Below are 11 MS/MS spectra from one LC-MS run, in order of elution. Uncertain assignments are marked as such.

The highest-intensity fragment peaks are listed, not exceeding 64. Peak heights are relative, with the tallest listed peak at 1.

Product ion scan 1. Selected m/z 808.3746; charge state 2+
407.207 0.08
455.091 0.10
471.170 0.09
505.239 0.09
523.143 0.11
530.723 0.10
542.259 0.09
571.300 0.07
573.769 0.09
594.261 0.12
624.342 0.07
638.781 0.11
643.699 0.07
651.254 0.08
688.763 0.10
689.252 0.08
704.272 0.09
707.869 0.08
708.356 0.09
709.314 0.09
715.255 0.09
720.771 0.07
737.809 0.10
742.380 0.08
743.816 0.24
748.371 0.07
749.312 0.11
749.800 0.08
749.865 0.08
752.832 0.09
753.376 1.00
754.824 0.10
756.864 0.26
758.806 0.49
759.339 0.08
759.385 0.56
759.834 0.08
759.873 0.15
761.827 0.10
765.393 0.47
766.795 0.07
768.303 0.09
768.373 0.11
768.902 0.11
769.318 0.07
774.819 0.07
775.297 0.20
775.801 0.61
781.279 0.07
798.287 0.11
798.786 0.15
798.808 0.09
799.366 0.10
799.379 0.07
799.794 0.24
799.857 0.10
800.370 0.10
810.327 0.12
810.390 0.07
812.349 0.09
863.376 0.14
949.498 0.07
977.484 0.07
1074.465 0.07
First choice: SRPVNQT(ph)PPPEGEK - very weak, 20%; S(ph)RPVNQTPPPEGEK - very weak, 20%
Measured neutral mass: 1614.735 Da
Interpreted peaks, taking the likeliest candidate:
m/z 753.376: y7
m/z 863.376: b7
m/z 765.393: b7-H3PO4
m/z 759.385: prec-H3PO4^2
m/z 799.366: prec-H2O^2
m/z 799.857: prec-NH3^2

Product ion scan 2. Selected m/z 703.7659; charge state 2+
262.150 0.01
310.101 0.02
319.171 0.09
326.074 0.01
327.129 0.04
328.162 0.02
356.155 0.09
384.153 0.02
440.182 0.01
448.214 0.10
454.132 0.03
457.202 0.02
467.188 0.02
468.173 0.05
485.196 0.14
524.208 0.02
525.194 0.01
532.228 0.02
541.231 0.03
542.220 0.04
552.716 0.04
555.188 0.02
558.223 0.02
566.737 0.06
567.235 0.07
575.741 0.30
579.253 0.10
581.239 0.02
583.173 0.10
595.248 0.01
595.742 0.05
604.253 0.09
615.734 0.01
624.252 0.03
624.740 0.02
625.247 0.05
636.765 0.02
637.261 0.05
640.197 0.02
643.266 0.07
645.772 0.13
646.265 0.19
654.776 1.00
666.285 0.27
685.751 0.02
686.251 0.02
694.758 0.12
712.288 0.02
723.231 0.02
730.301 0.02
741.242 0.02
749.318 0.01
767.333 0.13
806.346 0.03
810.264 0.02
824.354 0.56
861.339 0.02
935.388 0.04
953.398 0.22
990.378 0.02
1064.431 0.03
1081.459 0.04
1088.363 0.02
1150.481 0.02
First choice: TGS(ph)QEGTSMEGSR - strong, 95%
PTMs: phosphorylation on S3; Measured neutral mass: 1405.517 Da; Order not fixed by the main ion series: T1-S3, S12-R13
Interpreted peaks:
m/z 262.150: y2 +SR
m/z 319.171: y3 +G
m/z 448.214: y4 +E
m/z 579.253: y5 +M
m/z 666.285: y6 +S
m/z 767.333: y7 +T
m/z 824.354: y8 +G
m/z 953.398: y9 +E
m/z 1081.459: y10 +Q
m/z 541.231: y10^2
m/z 326.074: b3 +TGS(ph)
m/z 454.132: b4 +Q
m/z 583.173: b5 +E
m/z 640.197: b6 +G
m/z 741.242: b7 +T
m/z 1088.363: b10 +SME
m/z 749.318: y7-H2O
m/z 806.346: y8-H2O
m/z 935.388: y9-H2O
m/z 1064.431: y10-NH3
m/z 532.228: y10-H2O^2
m/z 1150.481: y11-H3PO4
m/z 575.741: y11-H3PO4^2
m/z 604.253: y12-H3PO4^2
m/z 356.155: b4-H3PO4
m/z 485.196: b5-H3PO4
m/z 542.220: b6-H3PO4
m/z 643.266: b7-H3PO4
m/z 723.231: b7-H2O
m/z 730.301: b8-H3PO4
m/z 810.264: b8-H2O
m/z 861.339: b9-H3PO4
m/z 990.378: b10-H3PO4
m/z 654.776: prec-H3PO4^2
m/z 694.758: prec-H2O^2

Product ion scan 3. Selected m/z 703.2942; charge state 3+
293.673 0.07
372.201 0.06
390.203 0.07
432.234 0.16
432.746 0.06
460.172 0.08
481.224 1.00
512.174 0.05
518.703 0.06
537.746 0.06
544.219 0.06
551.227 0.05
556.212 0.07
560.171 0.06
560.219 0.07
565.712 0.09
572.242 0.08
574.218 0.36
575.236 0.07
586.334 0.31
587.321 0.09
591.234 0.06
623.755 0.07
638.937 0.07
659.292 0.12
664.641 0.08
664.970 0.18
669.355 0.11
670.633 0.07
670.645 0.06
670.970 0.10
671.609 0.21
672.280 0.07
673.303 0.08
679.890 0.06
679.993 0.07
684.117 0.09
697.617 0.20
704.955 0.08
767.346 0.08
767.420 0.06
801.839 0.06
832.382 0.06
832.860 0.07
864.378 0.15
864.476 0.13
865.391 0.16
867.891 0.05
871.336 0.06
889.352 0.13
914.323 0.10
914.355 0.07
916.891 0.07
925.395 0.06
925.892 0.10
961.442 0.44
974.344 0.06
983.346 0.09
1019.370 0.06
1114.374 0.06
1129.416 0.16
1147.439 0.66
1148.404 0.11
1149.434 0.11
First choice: EEGEDKEDSQPPT(ph)PVSQR - strong, 90%
PTMs: phosphorylation on T13; Measured neutral mass: 2106.861 Da; Order not fixed by the main ion series: G3-E4, K6-S9, P14-V15, S16-R18
Interpreted peaks:
m/z 390.203: y3 +SQR
m/z 586.334: y5 +PV
m/z 293.673: y5^2
m/z 767.346: y6 +T(ph)
m/z 864.378: y7 +P
m/z 961.442: y8 +P
m/z 481.224: y8^2
m/z 832.382: y14^2
m/z 925.395: y16^2 +GE
m/z 560.171: b5
m/z 1019.370: b9
m/z 1147.439: b10 +Q
m/z 574.218: b10^2
m/z 372.201: y3-H2O
m/z 669.355: y6-H3PO4
m/z 432.234: y8-H3PO4^2
m/z 916.891: y16-NH3^2
m/z 914.323: b8-H2O
m/z 1129.416: b10-H2O
m/z 565.712: b10-NH3^2
m/z 670.645: prec-H3PO4^3
m/z 697.617: prec-NH3^3
m/z 572.242: internal PPT(ph)PV
m/z 925.892: y16^2+i

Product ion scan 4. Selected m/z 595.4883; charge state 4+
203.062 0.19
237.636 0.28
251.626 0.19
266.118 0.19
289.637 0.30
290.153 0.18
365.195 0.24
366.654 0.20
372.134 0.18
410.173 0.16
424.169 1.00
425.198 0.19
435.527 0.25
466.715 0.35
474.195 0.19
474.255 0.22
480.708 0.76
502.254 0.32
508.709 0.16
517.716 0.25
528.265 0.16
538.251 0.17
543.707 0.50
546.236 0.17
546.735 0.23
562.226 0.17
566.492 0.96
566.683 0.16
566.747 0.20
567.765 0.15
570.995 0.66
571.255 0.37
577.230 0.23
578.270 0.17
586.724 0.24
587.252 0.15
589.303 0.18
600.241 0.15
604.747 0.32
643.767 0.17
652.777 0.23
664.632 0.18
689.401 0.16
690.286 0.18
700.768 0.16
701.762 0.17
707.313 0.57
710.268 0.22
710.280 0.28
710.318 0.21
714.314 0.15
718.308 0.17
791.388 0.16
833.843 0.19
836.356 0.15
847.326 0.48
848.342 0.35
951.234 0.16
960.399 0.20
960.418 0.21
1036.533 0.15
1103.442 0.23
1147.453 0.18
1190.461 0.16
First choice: HQVHDDDLLSSS(ph)EEEC(cam)KDR - weak, 60%; HQVHDDDLLSS(ph)SEEEC(cam)KDR - very weak, 25%; HQVHDDDLLS(ph)SSEEEC(cam)KDR - very weak, 10%
Measured neutral mass: 2377.924 Da
Interpreted peaks, taking the likeliest candidate:
m/z 578.270: y4
m/z 289.637: y4^2
m/z 707.313: y5 +E
m/z 836.356: y6 +E
m/z 710.280: y11^2
m/z 365.195: b3 +HQV
m/z 502.254: b4 +H
m/z 251.626: b4^2
m/z 366.654: b6^2 +DD
m/z 847.326: b7 +D
m/z 424.169: b7^2
m/z 960.418: b8 +L
m/z 480.708: b8^2
m/z 690.286: y5-NH3
m/z 410.173: y6-NH3^2
m/z 474.195: y7-H2O^2
m/z 517.716: y8-H3PO4^2
m/z 604.747: y10-H3PO4^2
m/z 701.762: y11-NH3^2
m/z 600.241: b5-NH3
m/z 474.255: a4
m/z 570.995: prec-H3PO4^4

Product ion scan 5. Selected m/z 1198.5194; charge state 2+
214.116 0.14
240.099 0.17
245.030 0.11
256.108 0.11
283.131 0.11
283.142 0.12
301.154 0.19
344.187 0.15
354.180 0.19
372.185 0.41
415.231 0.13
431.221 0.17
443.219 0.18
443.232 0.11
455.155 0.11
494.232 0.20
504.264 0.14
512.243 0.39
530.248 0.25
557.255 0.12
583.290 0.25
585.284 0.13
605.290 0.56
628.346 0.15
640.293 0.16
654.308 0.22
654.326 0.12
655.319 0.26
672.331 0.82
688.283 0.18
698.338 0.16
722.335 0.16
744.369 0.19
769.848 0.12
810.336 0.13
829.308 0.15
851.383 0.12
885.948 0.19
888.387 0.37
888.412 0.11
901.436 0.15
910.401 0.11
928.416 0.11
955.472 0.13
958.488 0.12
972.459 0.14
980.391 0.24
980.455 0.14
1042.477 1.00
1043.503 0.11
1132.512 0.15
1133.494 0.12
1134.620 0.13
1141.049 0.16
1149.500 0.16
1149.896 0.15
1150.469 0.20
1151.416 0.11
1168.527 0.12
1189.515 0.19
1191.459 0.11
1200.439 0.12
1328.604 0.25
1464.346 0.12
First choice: ASAAAASAAAASAASGS(ph)PGPGEGSAGGEK - strong, 85%
PTMs: phosphorylation on S17; Measured neutral mass: 2395.024 Da; Order not fixed by the main ion series: A1-A4, A10-S12, S15-S17, P18-G19, P20-E22, G23-K29
Interpreted peaks:
m/z 605.290: y7
m/z 888.412: y10 +PGE
m/z 1042.477: y12 +PG
m/z 301.154: b4
m/z 372.185: b5 +A
m/z 443.219: b6 +A
m/z 530.248: b7 +S
m/z 672.331: b9 +AA
m/z 901.436: b12 +AAS
m/z 972.459: b13 +A
m/z 1043.503: b14 +A
m/z 928.416: y11-NH3
m/z 1191.459: y13-H2O
m/z 1168.527: y14-H3PO4
m/z 283.142: b4-H2O
m/z 354.180: b5-H2O
m/z 512.243: b7-H2O
m/z 583.290: b8-H2O
m/z 654.326: b9-H2O
m/z 415.231: a6
m/z 1189.515: prec-H2O^2
m/z 214.116: internal AAA

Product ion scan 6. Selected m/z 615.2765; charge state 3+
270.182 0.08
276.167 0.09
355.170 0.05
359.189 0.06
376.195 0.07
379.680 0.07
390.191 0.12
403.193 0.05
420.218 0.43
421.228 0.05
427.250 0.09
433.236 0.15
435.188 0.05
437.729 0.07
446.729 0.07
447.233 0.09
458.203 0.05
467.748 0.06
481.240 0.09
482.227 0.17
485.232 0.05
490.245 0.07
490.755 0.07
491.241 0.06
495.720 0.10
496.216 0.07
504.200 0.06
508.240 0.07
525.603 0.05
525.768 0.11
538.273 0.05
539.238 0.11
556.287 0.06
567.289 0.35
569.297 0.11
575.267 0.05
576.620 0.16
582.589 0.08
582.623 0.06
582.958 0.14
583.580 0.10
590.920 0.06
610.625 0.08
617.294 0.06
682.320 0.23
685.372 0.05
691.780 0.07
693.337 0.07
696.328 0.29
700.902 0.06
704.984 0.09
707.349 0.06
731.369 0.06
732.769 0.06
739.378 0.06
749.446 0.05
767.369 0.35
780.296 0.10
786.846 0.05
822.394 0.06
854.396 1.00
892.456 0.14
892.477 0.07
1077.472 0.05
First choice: GSGRPTGS(ph)PLSAEFSGTR - strong, 85%; GS(ph)GRPTGSPLSAEFSGTR - very weak, 5%
PTMs: phosphorylation on S8; Measured neutral mass: 1842.808 Da; Order not fixed by the main ion series: G1-T6, G7-S8, P9-L10, S15-G16, T17-R18
Interpreted peaks, taking the likeliest candidate:
m/z 276.167: y2 +TR
m/z 420.218: y4 +SG
m/z 567.289: y5 +F
m/z 696.328: y6 +E
m/z 767.369: y7 +A
m/z 854.396: y8 +S
m/z 556.287: b6
m/z 780.296: b8 +GS(ph)
m/z 495.720: b10^2 +PL
m/z 1077.472: b11 +S
m/z 539.238: b11^2
m/z 403.193: y4-NH3
m/z 538.273: b6-H2O
m/z 682.320: b8-H3PO4
m/z 390.191: b9-H3PO4^2
m/z 892.456: b10-H3PO4
m/z 446.729: b10-H3PO4^2
m/z 490.245: b11-H3PO4^2
m/z 525.768: b12-H3PO4^2
m/z 707.349: b15-H3PO4^2
m/z 582.623: prec-H3PO4^3
m/z 435.188: internal SAEF

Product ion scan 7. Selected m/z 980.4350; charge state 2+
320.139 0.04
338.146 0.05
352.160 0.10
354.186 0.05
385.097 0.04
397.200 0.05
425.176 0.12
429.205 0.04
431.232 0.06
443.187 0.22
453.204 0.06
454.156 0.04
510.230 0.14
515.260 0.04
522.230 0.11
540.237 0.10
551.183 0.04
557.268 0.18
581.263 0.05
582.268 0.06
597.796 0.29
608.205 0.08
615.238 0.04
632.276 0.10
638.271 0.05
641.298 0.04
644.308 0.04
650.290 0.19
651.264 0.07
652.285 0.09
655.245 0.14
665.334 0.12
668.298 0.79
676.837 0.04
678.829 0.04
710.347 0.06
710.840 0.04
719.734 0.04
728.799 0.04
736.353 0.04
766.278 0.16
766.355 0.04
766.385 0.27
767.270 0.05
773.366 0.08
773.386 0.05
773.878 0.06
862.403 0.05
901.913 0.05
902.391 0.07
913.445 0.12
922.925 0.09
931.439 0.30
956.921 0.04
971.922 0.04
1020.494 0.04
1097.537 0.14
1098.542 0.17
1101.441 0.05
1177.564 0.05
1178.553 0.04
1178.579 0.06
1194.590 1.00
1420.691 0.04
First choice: SAGTGS(ph)PQPPSFTYAQQR - strong, 90%
PTMs: phosphorylation on S6; Measured neutral mass: 1958.855 Da; Order not fixed by the main ion series: S1-S6, P7-Q8, P10-S11, Y14-A15, Q16-R18
Interpreted peaks:
m/z 431.232: y3 +QQR
m/z 665.334: y5 +YA
m/z 766.385: y6 +T
m/z 913.445: y7 +F
m/z 1097.537: y9 +PS
m/z 1194.590: y10 +P
m/z 597.796: y10^2
m/z 710.347: y12^2 +PQ
m/z 766.278: b8
m/z 1177.564: y10-NH3
m/z 773.366: y14-H3PO4^2
m/z 443.187: b6-H3PO4
m/z 540.237: b7-H3PO4
m/z 668.298: b8-H3PO4
m/z 862.403: b10-H3PO4
m/z 931.439: prec-H3PO4^2
m/z 971.922: prec-NH3^2
m/z 1098.542: y9+i

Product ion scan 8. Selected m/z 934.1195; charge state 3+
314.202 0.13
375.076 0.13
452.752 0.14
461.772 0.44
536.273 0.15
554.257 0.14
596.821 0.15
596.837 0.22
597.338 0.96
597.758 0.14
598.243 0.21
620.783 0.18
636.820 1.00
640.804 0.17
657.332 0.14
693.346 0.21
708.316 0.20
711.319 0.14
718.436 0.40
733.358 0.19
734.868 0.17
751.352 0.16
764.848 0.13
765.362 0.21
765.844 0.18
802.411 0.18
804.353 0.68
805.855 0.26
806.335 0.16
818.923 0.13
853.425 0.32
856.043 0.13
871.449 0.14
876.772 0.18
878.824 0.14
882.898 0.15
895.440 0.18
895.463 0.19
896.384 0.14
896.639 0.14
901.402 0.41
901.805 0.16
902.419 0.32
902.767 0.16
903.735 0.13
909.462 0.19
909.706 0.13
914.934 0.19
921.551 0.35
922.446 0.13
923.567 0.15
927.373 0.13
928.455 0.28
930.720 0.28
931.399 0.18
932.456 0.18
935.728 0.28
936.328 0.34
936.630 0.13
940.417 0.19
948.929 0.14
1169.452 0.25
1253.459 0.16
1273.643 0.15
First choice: unknown
Measured neutral mass: 2799.337 Da

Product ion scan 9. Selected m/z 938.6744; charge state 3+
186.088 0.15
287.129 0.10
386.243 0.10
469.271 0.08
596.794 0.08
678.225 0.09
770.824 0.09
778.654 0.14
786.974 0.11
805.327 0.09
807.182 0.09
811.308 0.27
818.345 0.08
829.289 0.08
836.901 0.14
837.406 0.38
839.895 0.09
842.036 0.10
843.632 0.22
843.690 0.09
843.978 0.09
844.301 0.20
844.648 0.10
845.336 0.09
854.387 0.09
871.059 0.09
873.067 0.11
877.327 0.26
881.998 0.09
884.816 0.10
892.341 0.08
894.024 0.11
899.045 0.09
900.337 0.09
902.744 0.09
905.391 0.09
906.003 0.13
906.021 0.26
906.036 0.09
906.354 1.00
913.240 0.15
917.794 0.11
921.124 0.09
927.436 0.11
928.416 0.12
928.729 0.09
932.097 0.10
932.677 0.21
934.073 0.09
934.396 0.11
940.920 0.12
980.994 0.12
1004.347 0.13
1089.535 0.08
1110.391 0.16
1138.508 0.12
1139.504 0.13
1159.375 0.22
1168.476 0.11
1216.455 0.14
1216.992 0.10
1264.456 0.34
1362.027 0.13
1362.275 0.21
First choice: unidentified
Measured neutral mass: 2813.001 Da

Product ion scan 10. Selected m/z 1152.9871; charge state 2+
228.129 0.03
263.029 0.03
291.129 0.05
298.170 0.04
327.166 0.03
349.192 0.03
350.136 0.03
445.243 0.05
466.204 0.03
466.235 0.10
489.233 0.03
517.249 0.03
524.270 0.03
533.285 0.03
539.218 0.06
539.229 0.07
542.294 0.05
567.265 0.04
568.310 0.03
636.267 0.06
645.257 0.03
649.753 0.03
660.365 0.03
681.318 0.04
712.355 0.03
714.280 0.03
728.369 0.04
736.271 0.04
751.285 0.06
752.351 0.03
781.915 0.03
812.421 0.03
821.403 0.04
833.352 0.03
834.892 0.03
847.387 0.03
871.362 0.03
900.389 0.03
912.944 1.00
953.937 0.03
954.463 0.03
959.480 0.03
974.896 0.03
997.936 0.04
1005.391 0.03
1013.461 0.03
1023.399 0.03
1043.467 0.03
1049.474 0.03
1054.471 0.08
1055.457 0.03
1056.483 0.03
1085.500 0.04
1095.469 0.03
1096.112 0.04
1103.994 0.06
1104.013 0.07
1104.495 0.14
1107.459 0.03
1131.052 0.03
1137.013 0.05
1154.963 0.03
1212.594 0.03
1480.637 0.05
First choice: DASQHPDPAWYQT(ph)WPGPGSK - strong, 85%
PTMs: phosphorylation on T13; Measured neutral mass: 2303.960 Da; Order not fixed by the main ion series: A2-H5, P8-T13, G16-K20
Interpreted peaks:
m/z 445.243: y5
m/z 542.294: y6 +P
m/z 728.369: y7 +W
m/z 1095.469: y19^2
m/z 539.218: b5
m/z 636.267: b6 +P
m/z 751.285: b7 +D
m/z 834.892: y15-H3PO4^2
m/z 833.352: b14-H3PO4^2
m/z 1103.994: prec-H3PO4^2
m/z 1104.495: prec-H3PO4^2+i

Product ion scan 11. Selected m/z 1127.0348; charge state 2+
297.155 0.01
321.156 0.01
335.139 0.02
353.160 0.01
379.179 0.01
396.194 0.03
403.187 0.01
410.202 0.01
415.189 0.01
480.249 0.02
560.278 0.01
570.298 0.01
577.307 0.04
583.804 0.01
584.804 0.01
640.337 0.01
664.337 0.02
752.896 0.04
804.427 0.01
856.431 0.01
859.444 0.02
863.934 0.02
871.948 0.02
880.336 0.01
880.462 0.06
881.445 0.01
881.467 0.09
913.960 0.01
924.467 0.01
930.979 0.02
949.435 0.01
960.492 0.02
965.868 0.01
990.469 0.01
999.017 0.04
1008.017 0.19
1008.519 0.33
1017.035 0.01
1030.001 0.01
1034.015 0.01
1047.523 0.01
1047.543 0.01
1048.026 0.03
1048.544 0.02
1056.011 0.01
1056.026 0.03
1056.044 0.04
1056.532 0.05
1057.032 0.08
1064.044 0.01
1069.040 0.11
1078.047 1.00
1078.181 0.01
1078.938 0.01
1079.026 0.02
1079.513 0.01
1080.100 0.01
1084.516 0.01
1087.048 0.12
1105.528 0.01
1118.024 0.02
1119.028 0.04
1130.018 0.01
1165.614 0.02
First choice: AS(ph)PGTPGTPELRPTFSPAFSR - strong, 85%
PTMs: phosphorylation on S2; Measured neutral mass: 2252.055 Da; Order not fixed by the main ion series: A1-S2, P3-G4, P6-T8, P9-L11, R12-F15, A18-R21
Interpreted peaks:
m/z 480.249: y4
m/z 577.307: y5 +P
m/z 664.337: y6 +S
m/z 1165.614: y10
m/z 752.896: y13^2 +PEL
m/z 880.462: y16^2 +PGT
m/z 930.979: y17^2 +T
m/z 1008.017: y19^2 +PG
m/z 560.278: y5-NH3
m/z 871.948: y16-NH3^2
m/z 999.017: y19-H2O^2
m/z 1078.047: prec-H3PO4^2
m/z 1118.024: prec-H2O^2
m/z 410.202: internal PGTPG
m/z 1008.519: y19^2+i

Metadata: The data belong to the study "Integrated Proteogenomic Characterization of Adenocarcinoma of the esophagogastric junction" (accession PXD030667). Sample species: Homo sapiens. Proteolysis was carried out with trypsin. Acquisition was done on autoflex.